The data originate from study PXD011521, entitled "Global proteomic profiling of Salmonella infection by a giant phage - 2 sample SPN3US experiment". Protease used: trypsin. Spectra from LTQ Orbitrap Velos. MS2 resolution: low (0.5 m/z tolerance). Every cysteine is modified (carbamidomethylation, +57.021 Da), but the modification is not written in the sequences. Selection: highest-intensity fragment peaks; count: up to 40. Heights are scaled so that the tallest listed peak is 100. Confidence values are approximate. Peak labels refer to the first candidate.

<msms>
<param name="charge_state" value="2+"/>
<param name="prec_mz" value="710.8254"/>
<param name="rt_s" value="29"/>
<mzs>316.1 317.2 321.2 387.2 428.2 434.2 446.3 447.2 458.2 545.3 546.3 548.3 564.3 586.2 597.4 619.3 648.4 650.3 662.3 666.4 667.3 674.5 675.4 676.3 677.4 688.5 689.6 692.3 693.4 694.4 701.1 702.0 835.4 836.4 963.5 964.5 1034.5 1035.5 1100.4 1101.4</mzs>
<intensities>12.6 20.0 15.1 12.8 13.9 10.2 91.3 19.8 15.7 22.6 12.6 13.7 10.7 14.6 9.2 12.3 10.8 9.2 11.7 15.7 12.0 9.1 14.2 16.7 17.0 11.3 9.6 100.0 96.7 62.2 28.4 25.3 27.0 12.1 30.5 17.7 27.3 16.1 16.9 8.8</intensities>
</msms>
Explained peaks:
321.2,y3 +SSK
434.2,y4 +L
548.3,y5 +N
619.3,y6 +A
835.4,y8 +ES
963.5,y9 +Q
1034.5,y10 +A
316.1,b3 +DQ[Deamidated]A
387.2,b4 +A
458.2,b5 +A
586.2,b6 +Q
1100.4,b11
836.4,y8 isotope
964.5,y9 isotope
1035.5,y10 isotope
1101.4,b11 isotope
Peptide: DQ[Deamidated]AAAQESANLSSK (50%); alternatively DQ[Deamidated]AAAQESANISSK (50%)
The sequence fits with Ile and with Leu.